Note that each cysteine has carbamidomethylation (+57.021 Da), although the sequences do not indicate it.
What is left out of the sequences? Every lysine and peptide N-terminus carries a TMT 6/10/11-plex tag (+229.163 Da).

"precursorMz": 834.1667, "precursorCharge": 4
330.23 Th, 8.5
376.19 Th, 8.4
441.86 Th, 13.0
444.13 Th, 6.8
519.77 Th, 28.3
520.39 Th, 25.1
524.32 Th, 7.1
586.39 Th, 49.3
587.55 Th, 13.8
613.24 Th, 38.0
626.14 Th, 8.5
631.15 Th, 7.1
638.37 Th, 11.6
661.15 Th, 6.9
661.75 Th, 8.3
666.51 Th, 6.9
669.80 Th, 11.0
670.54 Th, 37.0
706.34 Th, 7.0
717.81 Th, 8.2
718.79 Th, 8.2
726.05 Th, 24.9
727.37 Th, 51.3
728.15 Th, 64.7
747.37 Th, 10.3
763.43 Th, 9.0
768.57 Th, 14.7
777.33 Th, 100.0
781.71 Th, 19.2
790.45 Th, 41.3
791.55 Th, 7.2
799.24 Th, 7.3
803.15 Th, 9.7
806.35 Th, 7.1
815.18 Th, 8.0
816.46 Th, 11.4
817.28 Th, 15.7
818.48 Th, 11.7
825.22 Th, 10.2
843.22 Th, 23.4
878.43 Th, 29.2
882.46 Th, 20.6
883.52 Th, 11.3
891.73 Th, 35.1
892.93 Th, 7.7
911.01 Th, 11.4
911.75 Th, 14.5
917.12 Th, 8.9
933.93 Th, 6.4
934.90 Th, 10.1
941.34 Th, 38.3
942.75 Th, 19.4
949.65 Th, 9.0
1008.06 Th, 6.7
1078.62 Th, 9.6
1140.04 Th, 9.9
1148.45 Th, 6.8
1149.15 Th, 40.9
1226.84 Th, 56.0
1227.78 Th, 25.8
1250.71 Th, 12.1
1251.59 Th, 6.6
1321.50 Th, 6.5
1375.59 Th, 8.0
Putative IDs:
- TLN[+0.9840]FNEEGDAEEAMVDNWRPAQPLK (likely)
- TLNFN[+0.9840]EEGDAEEAMVDNWRPAQPLK (unlikely)
The doubt is over which residue is modified.
Source protein: Carbonic anhydrase 2 (Ca2, P00920); Position in protein: 227-251; Protein's organism: Mus musculus; Precursor neutral mass: 3332.638 Da
What each peak is (best match): 376.19 [y1], 441.86 [y6^2], 444.13 [b2], 519.77 [y7^2], 586.39 [y3], 587.55 [y3 M+1], 613.24 [y8^2], 669.80 [y9^2], 706.34 [b4], 726.05 [b11^2], 727.37 [y10^2], 768.57 [y5-NH3], 777.33 [y11^2], 790.45 [b12^2], 878.43 [y13^2], 882.46 [y6], 883.52 [y6 M+1], 891.73 [b14^2], 941.34 [b15^2], 942.75 [y14^2], 949.65 [b6], 1078.62 [b7], 1148.45 [b18^2], 1226.84 [b19^2], 1250.71 [b9], 1251.59 [b9 M+1], 1321.50 [b10]

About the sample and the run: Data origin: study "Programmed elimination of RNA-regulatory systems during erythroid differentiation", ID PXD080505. Species listed for the study: Homo sapiens and Mus musculus. The sample: material: sorted blood reticulocytes; method: TMT multiplexed, SPS-MS3 with FAIMS; fraction: BPRP fraction 11. The enzyme used for digestion was trypsin. Which fragmentation method? CID. The fragment scans are low resolution (about ±0.5 m/z).